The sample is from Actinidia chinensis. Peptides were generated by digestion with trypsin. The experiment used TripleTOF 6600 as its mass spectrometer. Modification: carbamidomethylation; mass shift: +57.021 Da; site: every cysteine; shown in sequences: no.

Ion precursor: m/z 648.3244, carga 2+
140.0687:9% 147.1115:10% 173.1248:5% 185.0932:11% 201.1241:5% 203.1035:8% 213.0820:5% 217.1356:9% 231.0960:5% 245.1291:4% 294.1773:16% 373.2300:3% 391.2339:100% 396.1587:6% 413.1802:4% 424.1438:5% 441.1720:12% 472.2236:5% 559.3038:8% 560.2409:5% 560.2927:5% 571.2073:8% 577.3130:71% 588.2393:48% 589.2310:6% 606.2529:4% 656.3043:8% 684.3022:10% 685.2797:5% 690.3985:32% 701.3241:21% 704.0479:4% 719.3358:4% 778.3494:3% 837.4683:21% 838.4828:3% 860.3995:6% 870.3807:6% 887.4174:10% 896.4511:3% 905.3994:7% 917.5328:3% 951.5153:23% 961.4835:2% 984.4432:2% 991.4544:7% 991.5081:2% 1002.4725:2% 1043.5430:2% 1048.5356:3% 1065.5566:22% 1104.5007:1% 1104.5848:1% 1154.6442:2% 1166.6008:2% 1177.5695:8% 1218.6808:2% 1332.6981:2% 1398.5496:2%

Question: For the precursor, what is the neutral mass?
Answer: Evaluating 2 × (m/z − 1.00728) gives 1294.634 Da.

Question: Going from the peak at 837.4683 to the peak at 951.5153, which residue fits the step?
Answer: The two peaks differ by 114.0470; this matches asparagine (N), residue mass 114.0429.

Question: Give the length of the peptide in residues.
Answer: The peptide has 10 residues.

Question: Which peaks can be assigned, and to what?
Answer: 147.1115 [y1] | 203.1035 [a2] | 217.1356 [PF-CO internal] | 231.0960 [b2] | 245.1291 [PF internal] | 294.1773 [y2] | 391.2339 [y3] | 441.1720 [b4-H2O] | 559.3038 [y4-H2O] | 560.2927 [y4-NH3] | 577.3130 [y4] | 588.2393 [b5-H2O] | 589.2310 [b5-NH3] | 606.2529 [b5] | 690.3985 [y5] | 701.3241 [b6-H2O] | 719.3358 [b6] | 837.4683 [y6] | 887.4174 [b7-H2O] | 905.3994 [b7] | 951.5153 [y7] | 984.4432 [b8-H2O] | 1002.4725 [b8] | 1048.5356 [y8-NH3] | 1065.5566 [y8] | 1166.6008 [y9]

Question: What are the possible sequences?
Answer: {"ETNNFLWPFK": 0.99}

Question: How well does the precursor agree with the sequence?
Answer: The calculated m/z equals 648.3246; accordingly, the error equals -0.3 ppm.